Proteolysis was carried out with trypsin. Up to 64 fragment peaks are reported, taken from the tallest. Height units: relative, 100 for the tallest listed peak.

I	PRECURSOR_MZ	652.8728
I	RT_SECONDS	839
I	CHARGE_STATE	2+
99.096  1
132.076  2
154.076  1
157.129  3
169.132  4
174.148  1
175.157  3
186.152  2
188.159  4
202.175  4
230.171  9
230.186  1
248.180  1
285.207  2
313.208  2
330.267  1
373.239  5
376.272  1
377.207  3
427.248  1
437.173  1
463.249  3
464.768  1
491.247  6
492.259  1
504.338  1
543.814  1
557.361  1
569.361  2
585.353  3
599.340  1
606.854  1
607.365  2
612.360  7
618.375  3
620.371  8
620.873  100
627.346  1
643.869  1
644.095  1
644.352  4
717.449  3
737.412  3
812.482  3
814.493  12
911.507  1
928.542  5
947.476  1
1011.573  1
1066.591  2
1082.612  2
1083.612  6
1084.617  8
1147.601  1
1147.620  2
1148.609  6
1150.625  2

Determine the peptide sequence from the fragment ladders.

The precursor has m/z 652.8728 and charge 2+, which gives a neutral mass of 1303.731 Da.

y series | from C-terminus | start H2O + H+ (19.018):
y1 376.272: +357.254 = K(+229.16)
y2 504.338: +128.066 = Q
y3 618.375: +114.037 = N
y4 717.449: +99.074 = V
y5 814.493: +97.044 = P
y6 928.542: +114.049 = N
The whole peptide (MH+) lies 376.20 above the last y ion, matching M(+15.99) with the terminal +229.16

b ions read from the N-terminal end; the starting point is a proton (1.007):
b1 377.207: +376.200 = M(+15.99) with the terminal +229.16
b2 491.247: +114.040 = N

The sequence assigned to this spectrum is (tmt)-M(ox)NPVNQK(tmt), and its computed mass is 1303.732 Da.

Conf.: 0.99
Interpreted peaks: 376.272 = y1 +K(tmt), 504.338 = y2 +Q, 618.375 = y3 +N, 717.449 = y4 +V, 814.493 = y5 +P, 928.542 = y6 +N, 464.768 = y6(2+), 377.207 = b1 +(tmt)-M(ox), 491.247 = b2 +N, 911.507 = y6-NH3, 427.248 = b2-CH4SO, 737.412 = b5-CH4SO, 463.249 = a2, 620.873 = p-CH4SO(2+), 643.869 = p-H2O(2+), 644.352 = p-NH3(2+), 230.171 = cleaved tag